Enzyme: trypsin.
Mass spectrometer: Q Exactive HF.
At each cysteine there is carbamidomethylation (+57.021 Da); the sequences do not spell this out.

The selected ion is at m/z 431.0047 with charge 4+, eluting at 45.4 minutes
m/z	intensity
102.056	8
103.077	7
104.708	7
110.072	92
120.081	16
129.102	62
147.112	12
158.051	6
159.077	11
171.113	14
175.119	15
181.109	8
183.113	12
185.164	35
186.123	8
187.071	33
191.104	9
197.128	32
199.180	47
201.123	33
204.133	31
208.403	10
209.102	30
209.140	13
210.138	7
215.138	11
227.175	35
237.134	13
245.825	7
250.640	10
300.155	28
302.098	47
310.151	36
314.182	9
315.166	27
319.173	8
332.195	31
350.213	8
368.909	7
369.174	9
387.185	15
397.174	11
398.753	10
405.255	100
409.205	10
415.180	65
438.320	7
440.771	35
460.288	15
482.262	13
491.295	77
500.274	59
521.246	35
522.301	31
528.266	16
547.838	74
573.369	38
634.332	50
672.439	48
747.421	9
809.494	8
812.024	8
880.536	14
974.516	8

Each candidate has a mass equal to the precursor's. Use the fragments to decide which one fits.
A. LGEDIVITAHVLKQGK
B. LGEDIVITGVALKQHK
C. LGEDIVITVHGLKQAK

Candidate A.

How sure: 0.99
Peaks accounted for:
immonium E	102.056
immonium H	110.072
y1-H2O	129.102
y1	147.112
int. GE-CO	159.077
b2	171.113
int. AH-CO	181.109
y2-H2O	186.123
int. GE	187.071
int. IT-H2O	197.128
y2	204.133
int. AH	209.102
int. HV-CO	209.140
int. IT	215.138
int. HV	237.134
b3	300.155
int. GED	302.098
int. TAH	310.151
y3-H2O	314.182
y3-NH3	315.166
y3	332.195
a4	387.185
b4-H2O	397.174
y7²⁺	405.255
b4	415.180
y8²⁺	440.771
y4	460.288
y9²⁺	491.295
a5	500.274
b5	528.266
y10²⁺	547.838
y5	573.369
y6	672.439
y7	809.494
y8	880.536